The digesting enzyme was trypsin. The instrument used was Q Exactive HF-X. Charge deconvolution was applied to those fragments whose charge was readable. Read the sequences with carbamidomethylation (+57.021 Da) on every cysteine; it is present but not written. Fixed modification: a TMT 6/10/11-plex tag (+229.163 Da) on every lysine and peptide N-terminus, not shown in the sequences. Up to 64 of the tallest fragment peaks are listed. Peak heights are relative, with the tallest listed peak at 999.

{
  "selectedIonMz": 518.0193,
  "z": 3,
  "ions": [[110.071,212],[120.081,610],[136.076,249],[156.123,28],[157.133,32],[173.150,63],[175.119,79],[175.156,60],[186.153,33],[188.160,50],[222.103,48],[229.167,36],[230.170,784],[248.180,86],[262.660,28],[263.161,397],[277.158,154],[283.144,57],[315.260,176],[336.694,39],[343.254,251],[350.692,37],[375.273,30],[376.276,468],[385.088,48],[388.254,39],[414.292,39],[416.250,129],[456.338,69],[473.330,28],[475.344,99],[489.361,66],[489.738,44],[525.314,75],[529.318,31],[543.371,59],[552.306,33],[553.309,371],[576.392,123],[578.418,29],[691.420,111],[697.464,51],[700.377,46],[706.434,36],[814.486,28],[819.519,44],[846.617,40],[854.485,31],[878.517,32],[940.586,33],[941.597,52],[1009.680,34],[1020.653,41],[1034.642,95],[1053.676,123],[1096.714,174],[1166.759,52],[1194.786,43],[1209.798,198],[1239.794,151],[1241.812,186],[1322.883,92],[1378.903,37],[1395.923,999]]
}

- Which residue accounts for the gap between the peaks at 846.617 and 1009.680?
  Here the gap is 163.063, a match for tyrosine (Y) with its residue mass of 163.063.

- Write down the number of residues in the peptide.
  7 residues.

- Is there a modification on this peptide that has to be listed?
  No, none.

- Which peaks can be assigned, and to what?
  y1	376.28
y3	846.62
y4	1009.68
y5	1096.71
y6	1209.80
b1	343.25
b2	456.34
b3	543.37
b4	706.43
b5	819.52
a1	315.26
imm. Y	136.08
cleaved tag	230.17

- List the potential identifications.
  IISYLKK (highly likely, 95%); LLSYIKK (less likely, 5%)
The sequence fits with Ile and with Leu.

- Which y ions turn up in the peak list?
  y1, y3, y4, y5 and y6.

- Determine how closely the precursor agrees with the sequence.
  m/z calculated: 518.0196. Resulting error: -0.5 ppm.